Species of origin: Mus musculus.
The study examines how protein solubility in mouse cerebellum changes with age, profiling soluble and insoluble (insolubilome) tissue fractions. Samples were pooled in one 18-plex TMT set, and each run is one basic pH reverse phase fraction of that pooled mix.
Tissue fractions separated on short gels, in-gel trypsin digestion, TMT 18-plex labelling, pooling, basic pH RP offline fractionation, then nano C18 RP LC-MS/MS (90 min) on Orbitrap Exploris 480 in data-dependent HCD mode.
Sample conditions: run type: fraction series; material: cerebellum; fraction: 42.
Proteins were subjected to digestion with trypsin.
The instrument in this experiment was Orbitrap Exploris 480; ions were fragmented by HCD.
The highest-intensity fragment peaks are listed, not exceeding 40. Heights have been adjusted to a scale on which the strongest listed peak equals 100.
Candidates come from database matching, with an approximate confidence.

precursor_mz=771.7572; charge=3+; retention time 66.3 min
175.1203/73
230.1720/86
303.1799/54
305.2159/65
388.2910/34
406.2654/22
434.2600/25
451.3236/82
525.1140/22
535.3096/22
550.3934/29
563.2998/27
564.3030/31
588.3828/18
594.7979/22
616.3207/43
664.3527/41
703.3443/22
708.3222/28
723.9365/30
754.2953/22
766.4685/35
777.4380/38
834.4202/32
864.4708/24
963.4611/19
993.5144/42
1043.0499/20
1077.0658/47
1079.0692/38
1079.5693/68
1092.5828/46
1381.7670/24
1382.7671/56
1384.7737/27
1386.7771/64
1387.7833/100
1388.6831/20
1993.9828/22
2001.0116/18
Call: [TMTpro]-EEQQK[TMTpro]VEATMVEQR, high, 90%
Molecular formula: C85[13C]14H167N23[15N]4O33S
Monoisotopic mass: 2312.2291 Da
Error: +8.9 ppm
Backbone bonds with an ion: 6 of 13
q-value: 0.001
Species: Mus musculus
Stretches of unproven order: Q3-V6, A8-E12
Peaks accounted for:
175.12	y(1)
303.18	y(2)
305.22	tag ion
406.27	a(1)
434.26	b(1)
535.31	a(2)
563.30	b(2)
834.42	y(7)
963.46	y(8)
Apparently also in the isolation window: [TMTpro]-TEEISEVK[TMTpro] (2+), giving y(1) 451.32, y(2) 550.39, b(3) 664.35, y(4) 766.47, b(4) 777.44, b(5) 864.47, b(6) 993.51, b(7) 1092.58